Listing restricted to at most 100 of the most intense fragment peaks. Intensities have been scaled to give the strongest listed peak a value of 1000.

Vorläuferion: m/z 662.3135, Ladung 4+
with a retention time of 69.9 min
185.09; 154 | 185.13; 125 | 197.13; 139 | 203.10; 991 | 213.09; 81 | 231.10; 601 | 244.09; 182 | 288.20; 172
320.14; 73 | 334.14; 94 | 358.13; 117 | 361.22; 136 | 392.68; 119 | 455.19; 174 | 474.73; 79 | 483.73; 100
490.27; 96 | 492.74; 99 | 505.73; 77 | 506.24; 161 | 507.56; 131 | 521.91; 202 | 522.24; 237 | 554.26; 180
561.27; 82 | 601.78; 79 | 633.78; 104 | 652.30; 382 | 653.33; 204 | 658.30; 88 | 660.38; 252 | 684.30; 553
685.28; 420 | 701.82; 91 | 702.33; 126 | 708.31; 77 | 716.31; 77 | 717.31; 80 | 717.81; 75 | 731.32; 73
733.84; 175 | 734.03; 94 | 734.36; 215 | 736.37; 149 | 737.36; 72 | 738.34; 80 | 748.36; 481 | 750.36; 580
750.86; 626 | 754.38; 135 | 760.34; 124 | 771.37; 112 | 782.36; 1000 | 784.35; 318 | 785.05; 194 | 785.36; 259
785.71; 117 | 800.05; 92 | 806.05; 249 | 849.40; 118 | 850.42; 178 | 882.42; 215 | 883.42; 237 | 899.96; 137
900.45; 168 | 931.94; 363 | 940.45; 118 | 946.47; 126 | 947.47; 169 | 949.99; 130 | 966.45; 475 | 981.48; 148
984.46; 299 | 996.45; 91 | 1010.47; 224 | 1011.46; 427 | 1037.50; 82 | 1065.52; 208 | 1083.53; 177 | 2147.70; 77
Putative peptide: no reliable match
Observed mass: 2645.225 Da

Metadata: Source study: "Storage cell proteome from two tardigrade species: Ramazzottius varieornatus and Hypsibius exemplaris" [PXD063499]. The study's record names Ramazzottius varieornatus and Hypsibius exemplaris. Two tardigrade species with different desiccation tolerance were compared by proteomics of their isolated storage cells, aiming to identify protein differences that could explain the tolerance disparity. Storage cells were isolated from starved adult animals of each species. Peptides were produced with trypsin as the protease. Instrument = Orbitrap Exploris 480; fragmentation = HCD.